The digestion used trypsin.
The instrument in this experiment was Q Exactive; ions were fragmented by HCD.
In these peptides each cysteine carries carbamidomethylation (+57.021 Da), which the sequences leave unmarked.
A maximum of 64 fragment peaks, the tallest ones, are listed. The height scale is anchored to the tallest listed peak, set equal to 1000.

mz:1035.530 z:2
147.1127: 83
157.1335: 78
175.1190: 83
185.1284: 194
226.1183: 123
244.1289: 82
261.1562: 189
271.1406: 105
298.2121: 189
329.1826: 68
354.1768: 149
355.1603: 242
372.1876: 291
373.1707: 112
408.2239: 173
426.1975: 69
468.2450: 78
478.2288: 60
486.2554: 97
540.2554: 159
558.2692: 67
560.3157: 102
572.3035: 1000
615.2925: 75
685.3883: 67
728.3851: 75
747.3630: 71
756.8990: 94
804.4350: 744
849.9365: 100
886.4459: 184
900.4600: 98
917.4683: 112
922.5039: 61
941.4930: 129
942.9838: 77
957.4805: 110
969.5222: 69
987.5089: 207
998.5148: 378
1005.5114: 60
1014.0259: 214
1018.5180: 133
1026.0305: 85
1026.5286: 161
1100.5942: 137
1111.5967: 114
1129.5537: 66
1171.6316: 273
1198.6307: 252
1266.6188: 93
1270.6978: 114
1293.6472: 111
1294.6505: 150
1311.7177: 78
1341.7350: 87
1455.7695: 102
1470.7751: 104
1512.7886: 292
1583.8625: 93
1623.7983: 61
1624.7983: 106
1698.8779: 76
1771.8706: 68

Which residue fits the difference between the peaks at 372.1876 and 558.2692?
The spacing of 186.0816 matches tryptophan (W), whose residue mass is 186.0793.

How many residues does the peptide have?
20 residues in total.

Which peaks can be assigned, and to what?
804.4350 [y8], 998.5148 [y10], 1512.7886 [y16], 372.1876 [b3], 1198.6307 [y12], 355.1603 [b3-NH3], 1026.5286 [p-H2O^2+], 540.2554 [b4-H2O], 354.1768 [b3-H2O], 941.4930 [y9], 1111.5967 [y11], 957.4805 [y19^2+], 271.1406 [b2], 560.3157 [y6], 1455.7695 [y15], 849.9365 [y17^2+], 900.4600 [y18^2+], 756.8990 [y16^2+], 1266.6188 [b12], 175.1190 [y1], 1311.7177 [y13], 1698.8779 [y17], 728.3851 [y15^2+], 615.2925 [b5], 747.3630 [b14-NH3^2+], 329.1826 [int ATGV], 558.2692 [b4], 1129.5537 [b11]

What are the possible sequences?
(+43.01)-LNTWGGSLSIGHPFGATGVR
Posterior probability: 85%

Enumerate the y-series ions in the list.
y1, y6, y8, y9, y10, y11, y12, y13, y15, y16, y17, y18 and y19.

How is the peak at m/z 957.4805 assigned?
The ion y19^2+ accounts for m/z 957.4805: the last 19 residues (NTWGGSLSIGHPFGATGVR), charge 2+.

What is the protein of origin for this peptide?
Trifunctional enzyme subunit beta, mitochondrial (NEMVEDRAFT_v1g120584, A7SJI9), residues 380 to 399; it is shared, with other genes numbering 1.

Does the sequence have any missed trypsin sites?
Zero.